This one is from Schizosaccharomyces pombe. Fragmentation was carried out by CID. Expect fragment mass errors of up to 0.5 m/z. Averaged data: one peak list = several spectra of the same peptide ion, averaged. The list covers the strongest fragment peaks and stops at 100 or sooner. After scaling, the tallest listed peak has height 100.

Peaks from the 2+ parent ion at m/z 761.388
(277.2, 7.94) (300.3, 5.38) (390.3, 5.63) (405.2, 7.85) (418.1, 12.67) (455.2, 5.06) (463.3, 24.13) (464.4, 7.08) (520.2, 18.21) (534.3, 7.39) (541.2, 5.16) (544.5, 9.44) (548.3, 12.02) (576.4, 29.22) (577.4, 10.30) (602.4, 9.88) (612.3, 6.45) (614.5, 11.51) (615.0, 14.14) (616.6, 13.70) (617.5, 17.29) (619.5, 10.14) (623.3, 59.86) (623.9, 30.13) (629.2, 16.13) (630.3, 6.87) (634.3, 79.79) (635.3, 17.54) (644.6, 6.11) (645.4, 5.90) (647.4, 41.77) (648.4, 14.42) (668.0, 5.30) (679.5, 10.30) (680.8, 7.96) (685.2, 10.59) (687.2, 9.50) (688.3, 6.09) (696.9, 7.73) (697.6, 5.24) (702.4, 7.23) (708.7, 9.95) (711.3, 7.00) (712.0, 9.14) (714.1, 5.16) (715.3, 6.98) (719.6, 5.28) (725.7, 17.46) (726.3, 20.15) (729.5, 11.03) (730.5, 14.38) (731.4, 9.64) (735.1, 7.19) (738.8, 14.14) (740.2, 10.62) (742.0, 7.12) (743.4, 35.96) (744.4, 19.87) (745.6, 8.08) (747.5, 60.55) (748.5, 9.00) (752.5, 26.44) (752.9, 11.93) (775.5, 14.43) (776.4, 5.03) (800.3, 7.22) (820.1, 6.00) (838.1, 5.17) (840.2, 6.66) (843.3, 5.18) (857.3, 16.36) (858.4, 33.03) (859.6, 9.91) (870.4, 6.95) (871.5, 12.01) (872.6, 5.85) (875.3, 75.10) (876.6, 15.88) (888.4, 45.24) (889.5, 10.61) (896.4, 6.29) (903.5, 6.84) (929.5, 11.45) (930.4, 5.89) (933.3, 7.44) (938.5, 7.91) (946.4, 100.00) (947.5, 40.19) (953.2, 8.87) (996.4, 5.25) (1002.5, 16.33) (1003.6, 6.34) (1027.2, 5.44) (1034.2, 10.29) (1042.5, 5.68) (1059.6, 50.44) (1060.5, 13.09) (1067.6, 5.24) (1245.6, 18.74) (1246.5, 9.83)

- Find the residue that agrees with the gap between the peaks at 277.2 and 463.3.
  Gap 186.1: tryptophan (W), residue mass 186.1.

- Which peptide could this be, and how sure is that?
  YLWLAQINDNGSK
Confidence: 99%

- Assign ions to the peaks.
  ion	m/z
y4+	405.2
y5+	520.2
y6+	634.3
y7+	747.5
y8+	875.3
y9+	946.4
y10+	1059.6
y11+	1245.6
y11++	623.3
b2+	277.2
b3+	463.3
b4+	576.4
b5+	647.4
b6+	775.5
b7+	888.4
b8+	1002.5
y9-NH3+	929.5
y10-NH3+	1042.5
b5-H2O+	629.2
b7-H2O+	870.4
b7-NH3+	871.5
a4+	548.3
a5+	619.5
precursor-H2O++	752.5
b3+ isotope	464.4
b4+ isotope	577.4
b5-H2O+ isotope	630.3
y6+ isotope	635.3
b5+ isotope	648.4
y7+ isotope	748.5
b6+ isotope	776.4
b7-NH3+ isotope	872.6
b7+ isotope	889.5
y9-NH3+ isotope	930.4
y9+ isotope	947.5
b8+ isotope	1003.6
y10+ isotope	1060.5
y11+ isotope	1246.5

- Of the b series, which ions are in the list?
  b2, b3, b4, b5, b6, b7 and b8.

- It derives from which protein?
  Probable assembly chaperone of rpl4 (SPBC16D10.01c, Q1MTN8), residues 81 to 93.

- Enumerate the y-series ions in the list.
  y4, y5, y6, y7, y8, y9, y10 and y11.

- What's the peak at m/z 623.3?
  At m/z 623.3 the ion is y11++, which denotes the last 11 residues (WLAQINDNGSK), charge 2+.